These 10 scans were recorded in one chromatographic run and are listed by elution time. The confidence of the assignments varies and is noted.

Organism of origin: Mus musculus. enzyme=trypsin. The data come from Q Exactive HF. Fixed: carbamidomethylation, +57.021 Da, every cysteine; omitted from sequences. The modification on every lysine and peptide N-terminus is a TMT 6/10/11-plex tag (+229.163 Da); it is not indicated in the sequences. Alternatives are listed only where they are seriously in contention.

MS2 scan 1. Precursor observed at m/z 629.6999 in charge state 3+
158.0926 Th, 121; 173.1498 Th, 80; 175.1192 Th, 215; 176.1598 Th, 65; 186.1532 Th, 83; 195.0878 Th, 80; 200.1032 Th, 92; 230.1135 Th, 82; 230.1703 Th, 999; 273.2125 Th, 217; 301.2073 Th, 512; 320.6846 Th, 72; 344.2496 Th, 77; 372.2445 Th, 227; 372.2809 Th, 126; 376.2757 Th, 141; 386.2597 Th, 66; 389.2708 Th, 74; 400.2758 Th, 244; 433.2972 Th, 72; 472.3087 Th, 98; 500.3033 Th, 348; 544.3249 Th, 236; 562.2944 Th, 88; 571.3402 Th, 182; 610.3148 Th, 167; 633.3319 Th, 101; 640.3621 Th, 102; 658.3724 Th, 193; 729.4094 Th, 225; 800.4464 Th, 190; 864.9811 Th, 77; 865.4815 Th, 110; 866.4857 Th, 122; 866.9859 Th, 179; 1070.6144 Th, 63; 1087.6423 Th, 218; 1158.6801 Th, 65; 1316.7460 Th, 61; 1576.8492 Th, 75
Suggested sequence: AAQASAAPKAGTATGR (99%)
Modifications: only the fixed ones; Measured neutral mass: 1886.078 Da
Peak identities: 158.09 (y1-NH3) | 175.12 (y1) | 200.10 (internal AQ) | 230.11 (internal ASA) | 230.17 (cleaved tag) | 273.21 (a1) | 301.21 (b1) | 344.25 (a2) | 372.24 (b2) | 472.31 (a3) | 500.30 (b3) | 544.32 (y9^2) | 562.29 (y6) | 571.34 (b4) | 633.33 (y7) | 640.36 (b5-H2O) | 658.37 (b5) | 729.41 (b6) | 800.45 (b7) | 1070.61 (y9-NH3) | 1087.64 (y9) | 1158.68 (y10) | 1316.75 (y12)

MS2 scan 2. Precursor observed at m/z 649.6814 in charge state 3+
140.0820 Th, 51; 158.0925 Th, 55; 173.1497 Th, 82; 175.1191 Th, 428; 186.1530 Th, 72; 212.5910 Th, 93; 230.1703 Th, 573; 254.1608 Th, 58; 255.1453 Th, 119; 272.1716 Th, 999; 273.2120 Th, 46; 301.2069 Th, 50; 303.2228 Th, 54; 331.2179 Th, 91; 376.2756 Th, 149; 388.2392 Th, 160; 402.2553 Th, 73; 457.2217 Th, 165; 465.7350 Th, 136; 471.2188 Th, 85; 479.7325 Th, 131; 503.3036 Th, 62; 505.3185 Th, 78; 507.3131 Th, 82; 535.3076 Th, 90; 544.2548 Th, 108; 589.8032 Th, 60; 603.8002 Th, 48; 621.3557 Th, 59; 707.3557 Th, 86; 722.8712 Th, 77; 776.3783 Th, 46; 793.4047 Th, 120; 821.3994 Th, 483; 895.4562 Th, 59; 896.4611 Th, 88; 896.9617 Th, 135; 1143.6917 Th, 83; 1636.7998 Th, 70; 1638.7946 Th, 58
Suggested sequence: TATPQQAQEVHEK + a sodium ion in place of a proton (+21.982 Da) (site open) (40%); anything else (60%)
Measured neutral mass: 1946.022 Da
Peak identities: 230.17 (cleaved tag) | 303.22 (a1) | 331.22 (b1) | 376.28 (y1) | 402.26 (b2) | 503.30 (b3) | 505.32 (y2) | 722.87 (y10^2)

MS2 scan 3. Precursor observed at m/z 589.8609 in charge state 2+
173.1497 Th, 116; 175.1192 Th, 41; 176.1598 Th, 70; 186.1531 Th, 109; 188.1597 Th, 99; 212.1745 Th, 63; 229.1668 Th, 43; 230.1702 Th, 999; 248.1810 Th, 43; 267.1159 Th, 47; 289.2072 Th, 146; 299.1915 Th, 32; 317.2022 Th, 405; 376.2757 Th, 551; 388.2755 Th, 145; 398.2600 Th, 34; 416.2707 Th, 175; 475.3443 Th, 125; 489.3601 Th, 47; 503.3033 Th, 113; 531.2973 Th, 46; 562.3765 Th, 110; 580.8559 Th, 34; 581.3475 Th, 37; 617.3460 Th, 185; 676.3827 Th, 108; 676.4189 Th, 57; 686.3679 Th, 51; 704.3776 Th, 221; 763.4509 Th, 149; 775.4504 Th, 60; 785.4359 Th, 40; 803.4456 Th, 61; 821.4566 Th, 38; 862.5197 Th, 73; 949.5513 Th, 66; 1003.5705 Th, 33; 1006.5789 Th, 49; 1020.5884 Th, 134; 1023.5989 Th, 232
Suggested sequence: SVSNSVK (99%)
Modifications: only the fixed ones; Measured neutral mass: 1177.707 Da
Peak identities: 230.17 (cleaved tag) | 289.21 (a1) | 317.20 (b1) | 376.28 (y1) | 388.28 (a2) | 398.26 (b2-H2O) | 416.27 (b2) | 475.34 (y2) | 503.30 (b3) | 562.38 (y3) | 580.86 (precursor-H2O^2) | 581.35 (precursor-NH3^2) | 617.35 (b4) | 676.38 (a5) | 676.42 (y4) | 686.37 (b5-H2O) | 704.38 (b5) | 763.45 (y5) | 775.45 (a6) | 785.44 (b6-H2O) | 803.45 (b6) | 862.52 (y6)

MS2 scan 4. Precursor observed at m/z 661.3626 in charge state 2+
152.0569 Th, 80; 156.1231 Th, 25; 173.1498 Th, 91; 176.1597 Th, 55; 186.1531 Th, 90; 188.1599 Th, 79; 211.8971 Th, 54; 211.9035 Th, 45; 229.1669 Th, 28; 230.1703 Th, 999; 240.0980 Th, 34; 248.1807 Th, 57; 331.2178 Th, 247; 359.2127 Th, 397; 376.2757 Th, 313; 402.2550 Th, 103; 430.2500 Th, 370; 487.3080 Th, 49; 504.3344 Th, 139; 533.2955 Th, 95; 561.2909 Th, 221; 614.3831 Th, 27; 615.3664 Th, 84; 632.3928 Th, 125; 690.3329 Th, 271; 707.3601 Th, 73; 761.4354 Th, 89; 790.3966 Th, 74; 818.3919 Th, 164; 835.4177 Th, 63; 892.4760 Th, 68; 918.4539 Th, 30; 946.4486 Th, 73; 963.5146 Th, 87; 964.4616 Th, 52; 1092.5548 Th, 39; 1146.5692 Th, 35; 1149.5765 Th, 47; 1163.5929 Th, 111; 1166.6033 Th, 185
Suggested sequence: EAMEQQK (99%)
Modifications: only the fixed ones; Measured neutral mass: 1320.711 Da
Peak identities: 230.17 (cleaved tag) | 331.22 (a1) | 359.21 (b1) | 376.28 (y1) | 402.26 (a2) | 430.25 (b2) | 487.31 (y2-NH3) | 504.33 (y2) | 533.30 (a3) | 561.29 (b3) | 614.38 (y3-H2O) | 615.37 (y3-NH3) | 632.39 (y3) | 690.33 (b4) | 761.44 (y4) | 790.40 (a5) | 818.39 (b5) | 892.48 (y5) | 918.45 (a6) | 946.45 (b6) | 963.51 (y6)

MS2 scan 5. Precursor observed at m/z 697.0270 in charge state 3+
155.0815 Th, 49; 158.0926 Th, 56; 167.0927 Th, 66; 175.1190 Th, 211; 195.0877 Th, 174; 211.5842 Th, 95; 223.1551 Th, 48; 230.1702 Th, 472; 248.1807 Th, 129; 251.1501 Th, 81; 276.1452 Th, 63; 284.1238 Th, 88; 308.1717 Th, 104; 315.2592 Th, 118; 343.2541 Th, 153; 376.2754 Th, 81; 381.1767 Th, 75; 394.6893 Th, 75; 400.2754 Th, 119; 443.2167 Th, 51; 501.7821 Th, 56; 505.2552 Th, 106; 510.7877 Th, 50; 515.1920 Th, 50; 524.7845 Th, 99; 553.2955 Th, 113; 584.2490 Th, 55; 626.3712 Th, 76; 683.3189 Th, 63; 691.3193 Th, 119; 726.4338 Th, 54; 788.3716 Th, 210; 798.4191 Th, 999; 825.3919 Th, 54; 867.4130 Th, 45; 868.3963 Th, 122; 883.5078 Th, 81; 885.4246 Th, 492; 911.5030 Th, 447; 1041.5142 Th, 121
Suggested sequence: IGPEGDLHGVPPGECAVR (99%)
Modifications: only the fixed ones; Measured neutral mass: 2088.059 Da
Peak identities: 155.08 (internal GP) | 158.09 (y1-NH3) | 167.09 (internal HG-CO) | 175.12 (y1) | 195.09 (internal HG) | 223.16 (internal LH-CO) | 230.17 (cleaved tag) | 251.15 (internal LH) | 284.12 (internal GPE) | 308.17 (internal LHG) | 315.26 (a1) | 343.25 (b1) | 381.18 (internal PPGE) | 394.69 (y7^2) | 400.28 (b2) | 443.22 (y8^2) | 505.26 (y4) | 515.19 (internal PGECA) | 524.78 (b8^2) | 553.30 (b9^2) | 626.37 (b4) | 691.32 (y6) | 788.37 (y7) | 798.42 (b6) | 867.41 (y8-H2O) | 868.40 (y8-NH3) | 883.51 (a7) | 885.42 (y8) | 911.50 (b7) | 1041.51 (y10)

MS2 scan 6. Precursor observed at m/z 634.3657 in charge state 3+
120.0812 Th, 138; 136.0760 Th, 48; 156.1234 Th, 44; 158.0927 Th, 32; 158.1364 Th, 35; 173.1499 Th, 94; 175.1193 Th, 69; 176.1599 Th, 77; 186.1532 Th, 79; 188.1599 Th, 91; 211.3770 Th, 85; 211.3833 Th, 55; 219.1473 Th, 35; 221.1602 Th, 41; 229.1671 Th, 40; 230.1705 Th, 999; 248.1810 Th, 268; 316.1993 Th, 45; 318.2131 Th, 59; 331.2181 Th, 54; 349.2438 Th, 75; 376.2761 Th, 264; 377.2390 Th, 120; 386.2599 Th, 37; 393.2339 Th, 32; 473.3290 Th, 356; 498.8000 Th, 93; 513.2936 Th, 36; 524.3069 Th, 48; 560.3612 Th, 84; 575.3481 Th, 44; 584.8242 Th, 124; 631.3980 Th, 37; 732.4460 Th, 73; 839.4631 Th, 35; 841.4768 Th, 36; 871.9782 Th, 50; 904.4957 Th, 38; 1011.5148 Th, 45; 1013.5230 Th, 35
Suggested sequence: FFKN(deam)GDTASPK selected as M+1 (90%)
Modifications: deamidation on N4; Measured neutral mass: 1900.075 Da (M+1 peak)
Peak identities: 120.08 (imm F) | 230.17 (cleaved tag) | 316.20 (y4^2) | 349.24 (a1) | 376.28 (y1) | 377.24 (b1) | 473.33 (y2) | 498.80 (b4^2) | 524.31 (b2) | 560.36 (y3) | 584.82 (b6^2) | 631.40 (y4) | 732.45 (y5) | 904.50 (y7)

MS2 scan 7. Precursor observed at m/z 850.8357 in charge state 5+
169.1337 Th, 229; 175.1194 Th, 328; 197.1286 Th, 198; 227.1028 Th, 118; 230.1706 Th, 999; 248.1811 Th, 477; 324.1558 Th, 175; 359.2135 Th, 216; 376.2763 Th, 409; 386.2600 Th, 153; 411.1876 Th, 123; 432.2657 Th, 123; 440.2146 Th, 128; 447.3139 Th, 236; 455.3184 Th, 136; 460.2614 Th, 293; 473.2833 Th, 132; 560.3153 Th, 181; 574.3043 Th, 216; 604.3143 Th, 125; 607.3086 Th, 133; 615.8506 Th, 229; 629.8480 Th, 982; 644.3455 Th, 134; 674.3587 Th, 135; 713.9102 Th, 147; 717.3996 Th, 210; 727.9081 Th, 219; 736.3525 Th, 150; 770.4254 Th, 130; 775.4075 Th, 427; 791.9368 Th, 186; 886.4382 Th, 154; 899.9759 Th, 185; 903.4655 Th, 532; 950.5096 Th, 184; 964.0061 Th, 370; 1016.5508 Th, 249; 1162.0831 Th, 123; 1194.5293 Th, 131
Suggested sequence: ETPSCPKPVQDTQPPESPVENSEQLLQTNSGAVAR selected as M+1 (90%)
Modifications: only the fixed ones; Measured neutral mass: 4249.142 Da (M+1 peak)
Peak identities: 169.13 (internal PV-CO) | 175.12 (y1) | 197.13 (internal PV) | 227.10 (internal PE) | 230.17 (cleaved tag) | 324.16 (internal PPE) | 359.21 (b1) | 411.19 (internal PPES) | 432.27 (a2) | 440.21 (internal PVQD) | 455.32 (internal PK) | 460.26 (b2) | 473.28 (y5) | 560.32 (y6) | 607.31 (internal PPESPV) | 629.85 (b7^2) | 644.35 (b4) | 674.36 (y7) | 727.91 (b9^2) | 775.41 (y8) | 791.94 (b10^2) | 886.44 (y9-NH3) | 899.98 (b12^2) | 903.47 (y9) | 964.01 (b13^2) | 1016.55 (y10) | 1162.08 (y22^2)

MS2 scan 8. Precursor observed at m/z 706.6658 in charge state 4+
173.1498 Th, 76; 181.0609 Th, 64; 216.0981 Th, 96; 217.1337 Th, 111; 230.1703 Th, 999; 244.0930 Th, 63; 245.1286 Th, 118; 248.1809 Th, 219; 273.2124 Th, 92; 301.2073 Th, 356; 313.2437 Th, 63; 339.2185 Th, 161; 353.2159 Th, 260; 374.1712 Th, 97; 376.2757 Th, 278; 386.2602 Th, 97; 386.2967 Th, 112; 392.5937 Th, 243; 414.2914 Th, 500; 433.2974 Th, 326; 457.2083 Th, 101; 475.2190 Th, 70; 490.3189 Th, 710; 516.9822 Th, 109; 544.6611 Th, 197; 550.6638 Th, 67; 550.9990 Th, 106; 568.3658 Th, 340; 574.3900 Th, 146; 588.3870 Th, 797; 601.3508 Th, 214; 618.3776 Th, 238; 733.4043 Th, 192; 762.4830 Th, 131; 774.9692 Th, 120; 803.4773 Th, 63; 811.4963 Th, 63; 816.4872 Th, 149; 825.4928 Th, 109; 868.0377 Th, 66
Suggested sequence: ALPGHLKPFETLLSQN(deam)QGGK (95%)
Modifications: deamidation on N16; Measured neutral mass: 2822.634 Da
Peak identities: 216.10 (internal SQ) | 217.13 (internal PF-CO) | 230.17 (cleaved tag) | 244.09 (internal QN(deam)) | 245.13 (internal PF) | 273.21 (a1) | 301.21 (b1) | 353.22 (b5^2) | 374.17 (internal PFE) | 376.28 (y1) | 386.30 (a2) | 392.59 (b7^3) | 414.29 (b2) | 433.30 (y2) | 475.22 (internal PFET) | 490.32 (y3) | 516.98 (b10^3) | 550.66 (b11^3) | 551.00 (b11^3 M+1) | 568.37 (b4) | 588.39 (b7^2) | 601.35 (y4-NH3) | 618.38 (y4) | 733.40 (y5) | 762.48 (internal PGHLK) | 774.97 (b10^2) | 816.49 (b11-H2O^2) | 825.49 (b11^2)

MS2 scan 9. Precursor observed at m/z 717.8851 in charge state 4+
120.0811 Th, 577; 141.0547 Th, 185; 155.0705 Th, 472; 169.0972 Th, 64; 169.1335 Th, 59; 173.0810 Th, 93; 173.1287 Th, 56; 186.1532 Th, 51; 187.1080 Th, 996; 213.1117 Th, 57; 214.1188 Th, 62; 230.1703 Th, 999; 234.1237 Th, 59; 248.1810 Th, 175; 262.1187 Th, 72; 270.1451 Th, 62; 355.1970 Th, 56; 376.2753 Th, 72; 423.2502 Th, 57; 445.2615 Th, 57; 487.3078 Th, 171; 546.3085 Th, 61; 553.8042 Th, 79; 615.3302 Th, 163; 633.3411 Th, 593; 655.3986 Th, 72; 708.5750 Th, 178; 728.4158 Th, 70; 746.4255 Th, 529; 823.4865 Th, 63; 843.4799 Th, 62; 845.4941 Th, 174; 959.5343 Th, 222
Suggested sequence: SAGTSLVNFFSSLMNLEEKPAPA (90%)
Modifications: only the fixed ones; Measured neutral mass: 2867.511 Da
Peak identities: 120.08 (imm F) | 169.10 (y2-H2O) | 187.11 (y2) | 214.12 (internal VN) | 230.17 (cleaved tag) | 234.12 (internal NF-CO) | 262.12 (internal NF) | 355.20 (y4) | 445.26 (b3) | 487.31 (internal EK) | 546.31 (b4) | 615.33 (b5-H2O) | 633.34 (b5) | 655.40 (internal EKPA) | 728.42 (b6-H2O) | 746.43 (b6) | 823.49 (y6-H2O) | 845.49 (b7) | 959.53 (b8)

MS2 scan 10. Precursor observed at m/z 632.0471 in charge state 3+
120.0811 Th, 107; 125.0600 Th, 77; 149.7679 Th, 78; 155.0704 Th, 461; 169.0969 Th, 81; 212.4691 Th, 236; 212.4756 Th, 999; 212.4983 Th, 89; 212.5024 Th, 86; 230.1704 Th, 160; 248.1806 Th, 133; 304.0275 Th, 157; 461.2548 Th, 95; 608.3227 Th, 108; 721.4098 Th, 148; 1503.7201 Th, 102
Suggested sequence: GSSFLPAVFILILMR selected as M+1 (60%); anything else (40%)
Measured neutral mass: 1893.119 Da (M+1 peak)
Peak identities: 120.08 (imm F) | 230.17 (cleaved tag) | 461.25 (b3) | 608.32 (b4) | 721.41 (b5)